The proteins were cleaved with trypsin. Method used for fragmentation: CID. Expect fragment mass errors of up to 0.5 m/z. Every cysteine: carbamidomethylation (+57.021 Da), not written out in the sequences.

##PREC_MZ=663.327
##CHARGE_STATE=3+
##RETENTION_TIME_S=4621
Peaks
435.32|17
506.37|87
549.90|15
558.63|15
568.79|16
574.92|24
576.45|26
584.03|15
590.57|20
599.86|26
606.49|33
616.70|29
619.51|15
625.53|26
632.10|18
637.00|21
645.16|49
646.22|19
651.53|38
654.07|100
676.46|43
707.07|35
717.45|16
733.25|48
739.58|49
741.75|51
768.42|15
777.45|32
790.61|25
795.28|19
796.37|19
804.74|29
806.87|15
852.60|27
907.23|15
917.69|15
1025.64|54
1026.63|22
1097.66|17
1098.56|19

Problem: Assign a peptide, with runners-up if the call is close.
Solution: K(+8.01)DQPVYLCDANGIASYR(+10.01) (99%)

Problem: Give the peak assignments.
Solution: 435.32 = y3 | 506.37 = y4 | 619.51 = y5 | 676.46 = y6 | 790.61 = y7 | 568.79 = y10++ | 625.53 = y11++ | 707.07 = y12++ | 576.45 = b5 | 739.58 = b6 | 852.60 = b7 | 599.86 = b10++ | 741.75 = b13++ | 777.45 = b14++ | 917.69 = y16-H2O++

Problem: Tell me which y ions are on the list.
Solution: y3, y4, y5, y6, y7, y10, y11 and y12.